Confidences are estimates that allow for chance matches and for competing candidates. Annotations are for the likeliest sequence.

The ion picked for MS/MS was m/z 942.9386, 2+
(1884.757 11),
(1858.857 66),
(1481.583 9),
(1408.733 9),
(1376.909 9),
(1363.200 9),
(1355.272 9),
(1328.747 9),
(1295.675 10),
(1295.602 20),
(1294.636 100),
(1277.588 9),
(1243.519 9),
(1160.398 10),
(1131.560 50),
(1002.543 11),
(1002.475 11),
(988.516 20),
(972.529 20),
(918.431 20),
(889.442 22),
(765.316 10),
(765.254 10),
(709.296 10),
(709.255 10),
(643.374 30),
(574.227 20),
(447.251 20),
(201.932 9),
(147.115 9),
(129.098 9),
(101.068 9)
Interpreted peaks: y1 +K = 147.115; y4 +SNV = 447.251; y6 +PV = 643.374; y8 +DM = 889.442; y9 +L = 1002.543; y10 +E = 1131.560; y11 +Y = 1294.636; y11-17 = 1277.588; b5-17 = 574.227
ID: EM[Oxidation]SNIYELDMPVSNVK - probable
Formula: C80H129N19O29S2
Mass error: -1.0 ppm
Intensity explained: 46%
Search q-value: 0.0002
Measured neutral mass: 1883.863 Da

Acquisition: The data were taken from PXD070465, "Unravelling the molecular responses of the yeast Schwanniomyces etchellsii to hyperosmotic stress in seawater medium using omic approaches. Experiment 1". The sample: organism: Schwanniomyces etchellsii; strain: CECT 11406; material: yeast cells. Protease for the digest: trypsin. Mass spectrometer used: TripleTOF 6600+.